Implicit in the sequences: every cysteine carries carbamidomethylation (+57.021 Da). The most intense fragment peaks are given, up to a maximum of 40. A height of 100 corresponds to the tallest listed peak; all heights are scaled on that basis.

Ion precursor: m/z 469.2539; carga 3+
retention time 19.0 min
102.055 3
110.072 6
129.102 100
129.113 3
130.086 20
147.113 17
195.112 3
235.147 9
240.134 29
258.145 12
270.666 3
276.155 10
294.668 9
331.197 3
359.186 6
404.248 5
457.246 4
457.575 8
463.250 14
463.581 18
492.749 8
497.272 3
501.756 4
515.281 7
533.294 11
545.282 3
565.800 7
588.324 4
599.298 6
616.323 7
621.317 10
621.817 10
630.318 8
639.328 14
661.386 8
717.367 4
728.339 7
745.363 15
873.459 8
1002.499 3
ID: NLLIMCKEKEK, moderate or KEQM(ox)RIQSLEK, very weak
The fragments do not clearly separate these candidates.
Fragment annotation under the best match:
immonium E 102.055
y1-H2O 129.102
y1-NH3 130.086
y1 147.113
y2-H2O 258.145
y2 276.155
y5^2 331.197
y3 404.248
precursor-H2O^3 463.250
precursor-NH3^3 463.581
b8-H2O^2 492.749
b8^2 501.756
y4-H2O 515.281
y4 533.294
b9^2 565.800
b10-H2O^2 621.317
b10-NH3^2 621.817
b10^2 630.318
y5 661.386
b6-NH3 728.339
b6 745.363
b7 873.459
b8 1002.499

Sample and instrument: Sample from Homo sapiens. The sample: run type: fraction series; material: kidney cortex biopsy, pooled; fraction: gel slice 10. Enzyme: trypsin. The mass spectrometer used for acquisition was Q Exactive HF.